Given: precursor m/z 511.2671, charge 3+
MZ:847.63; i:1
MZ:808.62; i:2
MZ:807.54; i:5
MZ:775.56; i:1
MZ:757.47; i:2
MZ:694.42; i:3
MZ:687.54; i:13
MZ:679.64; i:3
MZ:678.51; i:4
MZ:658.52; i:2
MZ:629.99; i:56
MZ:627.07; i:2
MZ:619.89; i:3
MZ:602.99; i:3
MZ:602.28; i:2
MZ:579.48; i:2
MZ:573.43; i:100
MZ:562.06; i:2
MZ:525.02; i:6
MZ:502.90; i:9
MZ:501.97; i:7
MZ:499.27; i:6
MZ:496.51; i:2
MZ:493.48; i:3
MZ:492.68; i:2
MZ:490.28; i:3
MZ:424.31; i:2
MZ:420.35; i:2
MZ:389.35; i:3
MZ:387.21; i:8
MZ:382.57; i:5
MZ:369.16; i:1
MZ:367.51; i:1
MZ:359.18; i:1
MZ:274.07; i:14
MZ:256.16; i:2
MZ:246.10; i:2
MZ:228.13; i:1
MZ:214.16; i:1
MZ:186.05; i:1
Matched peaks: y3 (389.35), y6 (658.52), y9++ (525.02), y10++ (573.43), y11++ (629.99), y12++ (687.54), b2 (274.07), b3 (387.21), b2-H2O (256.16), a2 (246.10)
Peptide: [Carbamidomethyl]-TDLPSFRPGDTLR
P(correct): 0.75
Observed mass: 1530.779 Da

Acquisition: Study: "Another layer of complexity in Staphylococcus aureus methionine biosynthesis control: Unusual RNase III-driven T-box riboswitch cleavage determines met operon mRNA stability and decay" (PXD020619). The sample originates from Staphylococcus aureus subsp. aureus str. Newman. Experimental condition: strain: Newman; material: cells; medium: chemically defined medium without methionine; treatment: methionine addition after methionine deprivation; dose: 10 mM methionine. Enzyme used for proteolysis: trypsin. Fragment tolerance: 0.5 m/z.